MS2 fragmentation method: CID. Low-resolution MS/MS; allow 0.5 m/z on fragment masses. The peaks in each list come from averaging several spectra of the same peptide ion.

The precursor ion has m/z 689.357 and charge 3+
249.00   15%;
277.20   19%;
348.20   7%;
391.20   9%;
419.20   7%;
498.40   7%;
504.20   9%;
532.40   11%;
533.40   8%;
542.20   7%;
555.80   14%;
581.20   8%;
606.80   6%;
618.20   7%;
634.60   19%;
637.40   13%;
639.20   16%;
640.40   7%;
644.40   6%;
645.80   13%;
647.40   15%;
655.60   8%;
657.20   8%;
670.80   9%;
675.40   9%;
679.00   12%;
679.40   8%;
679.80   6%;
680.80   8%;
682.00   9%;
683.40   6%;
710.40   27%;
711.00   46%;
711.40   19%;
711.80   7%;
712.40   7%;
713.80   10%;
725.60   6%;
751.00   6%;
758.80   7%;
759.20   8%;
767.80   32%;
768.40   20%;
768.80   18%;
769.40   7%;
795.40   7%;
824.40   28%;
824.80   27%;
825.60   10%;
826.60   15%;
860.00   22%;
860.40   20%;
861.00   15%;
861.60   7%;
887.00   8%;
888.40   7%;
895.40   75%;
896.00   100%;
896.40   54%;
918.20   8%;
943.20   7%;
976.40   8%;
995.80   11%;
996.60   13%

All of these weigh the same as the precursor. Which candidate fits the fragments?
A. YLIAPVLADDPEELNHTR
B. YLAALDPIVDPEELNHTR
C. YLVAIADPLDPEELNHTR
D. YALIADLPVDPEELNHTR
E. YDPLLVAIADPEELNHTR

Option B. Series b and y, matched ions: 9 for A, 16 for B, 8 for C, 12 for D and 8 for E.

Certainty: secure
Annotated peaks:
y8^2 498.40
y9^2 555.80
y12^2 710.40
y13^2 767.80
y14^2 824.40
y15^2 860.00
y16^2 895.40
b2 277.20
b3 348.20
b4 419.20
b5 532.40
b6 647.40
b13^2 713.80
a4 391.20